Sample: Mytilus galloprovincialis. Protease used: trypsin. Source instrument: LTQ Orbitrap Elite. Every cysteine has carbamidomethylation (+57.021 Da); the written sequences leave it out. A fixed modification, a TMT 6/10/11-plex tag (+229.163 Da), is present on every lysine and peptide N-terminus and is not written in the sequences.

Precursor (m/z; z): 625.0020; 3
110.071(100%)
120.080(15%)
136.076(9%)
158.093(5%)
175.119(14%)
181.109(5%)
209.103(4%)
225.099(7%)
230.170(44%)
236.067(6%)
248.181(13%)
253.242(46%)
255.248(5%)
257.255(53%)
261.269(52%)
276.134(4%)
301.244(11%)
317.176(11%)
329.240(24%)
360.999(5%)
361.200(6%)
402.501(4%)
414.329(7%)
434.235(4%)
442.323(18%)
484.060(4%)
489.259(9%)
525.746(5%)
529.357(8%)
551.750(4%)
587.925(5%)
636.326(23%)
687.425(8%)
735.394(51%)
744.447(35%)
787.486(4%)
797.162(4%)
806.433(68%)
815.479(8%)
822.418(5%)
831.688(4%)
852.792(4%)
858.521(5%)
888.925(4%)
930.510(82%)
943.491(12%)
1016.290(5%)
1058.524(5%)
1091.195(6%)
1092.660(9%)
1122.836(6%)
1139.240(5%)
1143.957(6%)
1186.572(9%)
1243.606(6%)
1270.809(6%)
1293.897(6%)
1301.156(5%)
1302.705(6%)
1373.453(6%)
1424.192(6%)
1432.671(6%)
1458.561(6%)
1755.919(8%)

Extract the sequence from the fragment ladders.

The neutral mass of the precursor (m/z 625.0020, 3+) is 1871.984 Da.

y ions in order from the C-terminus, measured from water plus a proton (19.018):
y1 175.119: +156.101 = R
y2 361.200: +186.081 = W
y3 489.259: +128.059 = Q
y4 636.326: +147.067 = F
y5 735.394: +99.068 = V
y6 806.433: +71.039 = A
y7 943.491: +137.058 = H
y8 1058.524: +115.033 = D
y ion 1186.572: +128.048 = possibly Q, or A + G
y ion 1243.606: +57.034 = G
Last y -> MH+ (whole peptide): 629.39 = an unread stretch

b series, N-terminal residue first, counted from a proton (1.007):
b1 329.240: +328.233 = V with the terminal +229.16
b2 442.323: +113.083 = L/I
b3 529.357: +87.034 = S
b5 687.425: +158.068 = possibly A + S, or G + T
b6 744.447: +57.022 = G
b7 815.479: +71.032 = A
b8 930.510: +115.031 = D

b 529.357 plus y 1243.606 differs from the neutral mass plus two protons by 101.04 = T

Match = VISTGGADHAVFQWR, mass (calc.) = 1871.985 Da. Note that the steps do not separate L from I.

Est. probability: 99%
Assignments: H immonium 110.071 | b8 930.510 | y6 806.433 | y5 735.394 | whole tag 230.170 | b6 744.447 | b1 329.240 | y4 636.326 | b2 442.323 | F immonium 120.080 | y1 175.119 | y7 943.491 | a1 301.244 | y3 489.259 | y10 1186.572 | b7 815.479 | b3 529.357 | b5 687.425 | a2 414.329 | y11 1243.606 | y2 361.200 | y8 1058.524 | y1-NH3 158.093 | internal-HA-CO 181.109 | internal-HA 209.103 | internal-FQ 276.134 | a7 787.486